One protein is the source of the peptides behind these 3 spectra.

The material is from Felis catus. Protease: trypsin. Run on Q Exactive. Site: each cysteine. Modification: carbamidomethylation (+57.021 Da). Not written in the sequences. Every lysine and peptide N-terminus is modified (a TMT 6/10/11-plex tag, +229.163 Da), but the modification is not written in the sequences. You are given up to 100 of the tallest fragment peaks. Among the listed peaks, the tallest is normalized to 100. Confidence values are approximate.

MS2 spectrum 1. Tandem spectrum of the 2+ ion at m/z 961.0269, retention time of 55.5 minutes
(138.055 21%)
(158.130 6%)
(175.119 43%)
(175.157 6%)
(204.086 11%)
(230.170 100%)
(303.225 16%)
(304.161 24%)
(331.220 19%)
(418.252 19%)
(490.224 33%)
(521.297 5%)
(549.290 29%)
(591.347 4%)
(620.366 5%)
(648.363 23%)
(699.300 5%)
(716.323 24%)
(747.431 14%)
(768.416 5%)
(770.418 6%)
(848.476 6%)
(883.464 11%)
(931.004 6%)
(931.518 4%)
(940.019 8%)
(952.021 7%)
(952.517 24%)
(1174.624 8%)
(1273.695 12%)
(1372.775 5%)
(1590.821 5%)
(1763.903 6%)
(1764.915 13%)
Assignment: TSMVVTKPEGEER
Confidence: confident, 99%
Peak identities:
y1	175.119
intact tag	230.170
a1	303.225
y2	304.161
b1	331.220
b2	418.252
y4	490.224
a3	521.297
b3	549.290
a4	620.366
b4	648.363
y6-NH3	699.300
y6	716.323
b5	747.431
b6	848.476
parent-H2O^2+	952.021
parent-NH3^2+	952.517
y8	1174.624
y9	1273.695
y10	1372.775
y12	1590.821

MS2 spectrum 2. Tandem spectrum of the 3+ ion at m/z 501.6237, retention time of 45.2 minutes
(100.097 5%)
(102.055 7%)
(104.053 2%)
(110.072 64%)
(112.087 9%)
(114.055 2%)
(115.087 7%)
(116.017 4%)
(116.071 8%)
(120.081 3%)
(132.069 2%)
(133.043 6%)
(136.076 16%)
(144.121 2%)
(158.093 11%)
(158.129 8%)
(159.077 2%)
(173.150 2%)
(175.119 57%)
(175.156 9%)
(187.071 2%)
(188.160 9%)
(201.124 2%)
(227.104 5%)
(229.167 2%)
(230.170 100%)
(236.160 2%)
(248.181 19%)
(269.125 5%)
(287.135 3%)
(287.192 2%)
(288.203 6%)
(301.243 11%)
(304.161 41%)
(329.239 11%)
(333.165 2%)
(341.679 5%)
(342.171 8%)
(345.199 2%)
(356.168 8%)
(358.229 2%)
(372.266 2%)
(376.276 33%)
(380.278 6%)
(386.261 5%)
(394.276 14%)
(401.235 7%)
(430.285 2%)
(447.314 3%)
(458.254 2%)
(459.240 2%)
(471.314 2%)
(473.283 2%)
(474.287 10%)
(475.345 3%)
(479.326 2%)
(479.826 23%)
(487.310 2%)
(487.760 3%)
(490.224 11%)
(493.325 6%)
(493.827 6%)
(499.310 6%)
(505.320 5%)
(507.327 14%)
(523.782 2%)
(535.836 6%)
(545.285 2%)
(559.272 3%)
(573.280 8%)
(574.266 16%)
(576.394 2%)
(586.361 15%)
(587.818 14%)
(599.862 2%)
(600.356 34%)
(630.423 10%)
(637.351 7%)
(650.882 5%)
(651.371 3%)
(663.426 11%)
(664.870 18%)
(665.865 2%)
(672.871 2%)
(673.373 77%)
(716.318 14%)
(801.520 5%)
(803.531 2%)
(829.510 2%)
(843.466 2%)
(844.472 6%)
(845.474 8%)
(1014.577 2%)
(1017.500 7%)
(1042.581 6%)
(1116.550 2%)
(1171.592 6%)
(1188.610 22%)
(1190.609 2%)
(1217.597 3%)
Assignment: VTKPEGEER
Confidence: confident, 99%
Peak identities:
imm(E)	102.055
imm(R-NH3)	112.087
y1-NH3	158.093
y1	175.119
intact tag	230.170
y2-NH3	287.135
a1	301.243
y2	304.161
b1	329.239
b3^2+	394.276
b2	430.285
y4	490.224
b5^2+	507.327
b6^2+	535.836
y8^2+	587.818
b7^2+	600.356
b8^2+	664.870
y6	716.318

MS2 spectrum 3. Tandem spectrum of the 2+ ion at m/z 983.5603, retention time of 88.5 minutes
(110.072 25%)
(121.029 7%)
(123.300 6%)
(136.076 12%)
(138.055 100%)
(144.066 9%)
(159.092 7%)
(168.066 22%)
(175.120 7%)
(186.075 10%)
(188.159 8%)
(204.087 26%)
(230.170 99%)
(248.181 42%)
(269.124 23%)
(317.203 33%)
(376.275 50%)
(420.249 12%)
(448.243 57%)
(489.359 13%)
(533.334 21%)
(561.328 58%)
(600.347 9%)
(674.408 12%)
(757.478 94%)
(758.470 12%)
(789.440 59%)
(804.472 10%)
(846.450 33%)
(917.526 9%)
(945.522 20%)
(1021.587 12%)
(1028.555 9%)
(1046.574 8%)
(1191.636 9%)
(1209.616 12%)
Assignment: SMIIDGVTYPGNIK
Confidence: confident, 99%
Peak identities:
imm(Y)	136.076
intact tag	230.170
internal PGN	269.124
b1	317.203
y1	376.275
a2	420.249
b2	448.243
y2	489.359
a3	533.334
b3	561.328
b4	674.408
y5	757.478
b5	789.440
b6	846.450
a7	917.526
b7	945.522
y7	1021.587
b8-H2O	1028.555
b8	1046.574
b9-H2O	1191.636
b9	1209.616

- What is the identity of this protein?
  Inter-alpha-trypsin inhibitor heavy chain 4 (ITIH4, A0ABI7XZM6).

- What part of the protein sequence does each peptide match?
  SMIIDGVTYPGNIK (138-151), TSMVVTKPEGEER (643-655), VTKPEGEER (647-655).

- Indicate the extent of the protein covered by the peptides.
  3% coverage, from 27 of 988 residues.